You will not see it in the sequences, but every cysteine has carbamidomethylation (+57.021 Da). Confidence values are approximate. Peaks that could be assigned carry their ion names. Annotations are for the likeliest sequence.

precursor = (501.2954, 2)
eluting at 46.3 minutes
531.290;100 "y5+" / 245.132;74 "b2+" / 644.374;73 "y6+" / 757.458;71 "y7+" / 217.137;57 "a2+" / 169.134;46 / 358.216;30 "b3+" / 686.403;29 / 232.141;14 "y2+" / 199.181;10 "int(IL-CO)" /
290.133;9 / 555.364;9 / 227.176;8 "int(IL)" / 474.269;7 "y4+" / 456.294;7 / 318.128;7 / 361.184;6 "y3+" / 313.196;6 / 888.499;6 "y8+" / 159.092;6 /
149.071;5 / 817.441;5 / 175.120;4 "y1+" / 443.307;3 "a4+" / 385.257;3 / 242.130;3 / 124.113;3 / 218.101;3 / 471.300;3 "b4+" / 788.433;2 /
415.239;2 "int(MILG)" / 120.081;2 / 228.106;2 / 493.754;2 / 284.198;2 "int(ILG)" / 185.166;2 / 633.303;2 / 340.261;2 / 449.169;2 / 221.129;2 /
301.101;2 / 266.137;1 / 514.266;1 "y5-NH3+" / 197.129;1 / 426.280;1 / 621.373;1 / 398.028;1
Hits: {"LMILGLEGR": 0.99}
Calculated mass: 1000.5739 Da | Explained intensity: 74% | Bond coverage: 8 of 8 | Taxon: Homo sapiens | Precursor neutral mass: 1000.576 Da

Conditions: organism=Homo sapiens. MS2 fragmentation method: HCD.